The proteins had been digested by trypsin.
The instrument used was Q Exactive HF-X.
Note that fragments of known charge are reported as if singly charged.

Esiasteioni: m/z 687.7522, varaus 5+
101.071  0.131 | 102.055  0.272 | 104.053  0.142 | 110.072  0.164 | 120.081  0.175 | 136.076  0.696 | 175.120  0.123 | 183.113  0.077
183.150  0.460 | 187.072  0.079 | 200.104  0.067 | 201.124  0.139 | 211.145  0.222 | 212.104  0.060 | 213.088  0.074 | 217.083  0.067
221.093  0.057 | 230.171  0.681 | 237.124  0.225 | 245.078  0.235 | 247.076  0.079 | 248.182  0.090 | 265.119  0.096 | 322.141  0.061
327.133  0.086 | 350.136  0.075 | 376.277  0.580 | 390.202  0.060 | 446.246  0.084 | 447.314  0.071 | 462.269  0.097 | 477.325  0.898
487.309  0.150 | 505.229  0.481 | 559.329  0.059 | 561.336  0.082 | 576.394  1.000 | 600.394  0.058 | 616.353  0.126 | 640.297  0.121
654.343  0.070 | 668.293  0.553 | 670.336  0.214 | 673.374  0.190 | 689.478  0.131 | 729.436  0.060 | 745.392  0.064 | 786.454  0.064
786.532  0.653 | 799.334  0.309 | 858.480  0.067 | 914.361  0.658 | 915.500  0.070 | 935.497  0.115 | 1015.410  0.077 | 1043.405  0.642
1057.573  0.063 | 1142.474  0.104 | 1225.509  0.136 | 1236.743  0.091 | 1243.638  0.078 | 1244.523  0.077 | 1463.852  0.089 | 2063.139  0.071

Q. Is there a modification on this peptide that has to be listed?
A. Yep: a TMT 6/10/11-plex tag on the N-terminus, carbamidomethylation on C1, a TMT 6/10/11-plex tag on K14 and a TMT 6/10/11-plex tag on K23.

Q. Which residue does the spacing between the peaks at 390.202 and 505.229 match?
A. They sit 115.027 apart, and that matches aspartate (D) (residue mass 115.027).

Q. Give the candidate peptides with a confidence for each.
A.
* (+229.16)-C(+57.02)DYMDEVTYGELEK(+229.16)EEAQPIVTK(+229.16), 99%

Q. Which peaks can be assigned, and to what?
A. 376.277 y1; 477.325 y2; 576.394 y3; 689.478 y4; 786.532 y5; 390.202 b1; 505.229 b2; 668.293 b3; 799.334 b4; 914.361 b5; 1043.405 b6; 1142.474 b7; 1225.509 b8-H2O; 640.297 a3; 1015.410 a6; 183.113 internal-VT-H2O; 183.150 internal-PI-CO; 187.072 internal-GE; 200.104 internal-AQ; 201.124 internal-VT; 211.145 internal-PI; 217.083 internal-DE-CO; 221.093 internal-YG; 237.124 internal-TY-CO; 245.078 internal-DE; 247.076 internal-MD; 265.119 internal-TY; 322.141 internal-TYG; 350.136 internal-YGE; 487.309 internal-EK(+229.16); 600.394 internal-LEK(+229.16); 616.353 internal-EK(+229.16)E; 729.436 internal-ELEK(+229.16); 745.392 internal-EK(+229.16)EE; 101.071 imm Q; 102.055 imm E; 104.053 imm M; 136.076 imm Y; 230.171 tag ion

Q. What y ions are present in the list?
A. y1, y2, y3, y4 and y5.